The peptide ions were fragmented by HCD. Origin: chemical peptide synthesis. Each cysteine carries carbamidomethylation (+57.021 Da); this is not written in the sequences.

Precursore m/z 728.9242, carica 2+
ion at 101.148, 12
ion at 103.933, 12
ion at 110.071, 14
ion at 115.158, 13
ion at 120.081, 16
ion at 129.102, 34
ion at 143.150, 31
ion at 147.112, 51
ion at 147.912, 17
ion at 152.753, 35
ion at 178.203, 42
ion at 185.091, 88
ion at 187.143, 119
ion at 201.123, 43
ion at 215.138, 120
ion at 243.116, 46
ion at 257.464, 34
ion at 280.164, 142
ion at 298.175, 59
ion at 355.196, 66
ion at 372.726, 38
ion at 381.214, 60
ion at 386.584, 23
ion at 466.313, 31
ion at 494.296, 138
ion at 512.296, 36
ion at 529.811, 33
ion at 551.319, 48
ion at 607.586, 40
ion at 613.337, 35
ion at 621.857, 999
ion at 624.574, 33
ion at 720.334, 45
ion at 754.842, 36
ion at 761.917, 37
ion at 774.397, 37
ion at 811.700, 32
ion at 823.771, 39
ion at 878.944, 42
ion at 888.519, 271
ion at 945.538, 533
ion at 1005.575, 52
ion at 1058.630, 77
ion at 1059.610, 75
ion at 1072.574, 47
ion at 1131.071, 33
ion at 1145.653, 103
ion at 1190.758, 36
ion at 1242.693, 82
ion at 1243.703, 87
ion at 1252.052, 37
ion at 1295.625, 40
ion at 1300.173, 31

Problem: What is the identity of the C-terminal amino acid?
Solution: Lysine, i.e. K.

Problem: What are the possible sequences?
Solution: TLPSIGPPSILAYK 99%

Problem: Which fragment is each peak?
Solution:
- y1, 147.11
- y3, 381.21
- y4, 494.30
- y8, 888.52
- y9, 945.54
- y10, 1058.63
- y10(2+), 529.81
- y11, 1145.65
- y12, 1242.69
- y12(2+), 621.86
- b2, 215.14
- y1-H2O, 129.10
- y12-NH3(2+), 613.34
- b6-H2O, 551.32
- a2, 187.14
- internal PS, 185.09
- internal SI, 201.12
- internal LPS-H2O, 280.16
- internal LPS, 298.18
- internal PSIG, 355.20
- y12+i, 1243.70

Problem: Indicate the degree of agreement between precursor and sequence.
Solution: Theoretical m/z 728.9241; mass error +0.1 ppm.

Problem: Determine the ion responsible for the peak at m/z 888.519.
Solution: Peak m/z 888.519 -> y8: the last 8 residues (PPSILAYK), charge 1+.

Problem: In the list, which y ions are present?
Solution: y1, y3, y4, y8, y9, y10, y11 and y12.

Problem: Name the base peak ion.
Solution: m/z 621.857 = y12(2+); the last 12 residues (PSIGPPSILAYK), charge 2+.